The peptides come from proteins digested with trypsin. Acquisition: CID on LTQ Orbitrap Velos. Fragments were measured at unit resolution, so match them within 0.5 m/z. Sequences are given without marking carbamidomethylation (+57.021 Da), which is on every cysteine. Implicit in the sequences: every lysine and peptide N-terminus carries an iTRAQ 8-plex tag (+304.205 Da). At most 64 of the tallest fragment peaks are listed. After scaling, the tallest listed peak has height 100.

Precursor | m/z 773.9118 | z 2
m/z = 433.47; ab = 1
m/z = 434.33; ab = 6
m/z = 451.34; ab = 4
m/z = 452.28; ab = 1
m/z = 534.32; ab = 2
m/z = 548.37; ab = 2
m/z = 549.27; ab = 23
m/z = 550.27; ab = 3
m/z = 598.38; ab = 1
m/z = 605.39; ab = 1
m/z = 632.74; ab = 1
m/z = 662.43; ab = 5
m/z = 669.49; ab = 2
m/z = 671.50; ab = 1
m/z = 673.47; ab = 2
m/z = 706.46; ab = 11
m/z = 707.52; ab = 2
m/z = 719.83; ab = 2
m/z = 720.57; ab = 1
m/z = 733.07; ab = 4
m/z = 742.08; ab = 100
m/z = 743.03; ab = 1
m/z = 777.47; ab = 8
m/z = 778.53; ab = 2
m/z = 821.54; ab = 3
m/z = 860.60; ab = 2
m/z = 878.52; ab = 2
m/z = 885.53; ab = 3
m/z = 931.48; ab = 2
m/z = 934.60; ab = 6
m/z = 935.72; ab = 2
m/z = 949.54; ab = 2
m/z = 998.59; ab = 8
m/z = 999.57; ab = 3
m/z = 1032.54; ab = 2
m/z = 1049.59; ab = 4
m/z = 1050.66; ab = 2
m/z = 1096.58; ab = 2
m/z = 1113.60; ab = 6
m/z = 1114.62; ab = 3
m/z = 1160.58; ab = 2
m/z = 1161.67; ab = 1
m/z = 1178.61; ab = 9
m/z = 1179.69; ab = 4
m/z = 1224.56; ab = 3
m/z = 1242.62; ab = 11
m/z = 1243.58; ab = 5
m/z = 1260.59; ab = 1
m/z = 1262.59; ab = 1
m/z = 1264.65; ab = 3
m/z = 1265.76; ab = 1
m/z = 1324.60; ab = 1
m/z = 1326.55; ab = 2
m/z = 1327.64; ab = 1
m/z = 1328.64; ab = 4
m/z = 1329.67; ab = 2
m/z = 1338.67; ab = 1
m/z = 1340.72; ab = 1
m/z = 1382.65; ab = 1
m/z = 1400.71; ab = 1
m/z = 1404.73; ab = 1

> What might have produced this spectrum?
EDIDTAM(ox)K [99%]

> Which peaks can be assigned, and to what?
y1 451.34; y1 M+1 452.28; b2 549.27; b2 M+1 550.27; y2 598.38; b3 662.43; y3 669.49; b4 777.47; b4 M+1 778.53; b5 878.52; y5 885.53; b6-H2O 931.48; b6 949.54; y6 998.59; y6 M+1 999.57; y7 1113.60; y7 M+1 1114.62

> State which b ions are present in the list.
b2, b3, b4, b5 and b6.

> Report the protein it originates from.
Hydroxyacyl-coenzyme A dehydrogenase, mitochondrial (Hadh, Q9WVK7, Rattus norvegicus), residues 242 to 249; the same sequence is also encoded elsewhere (other genes: 1).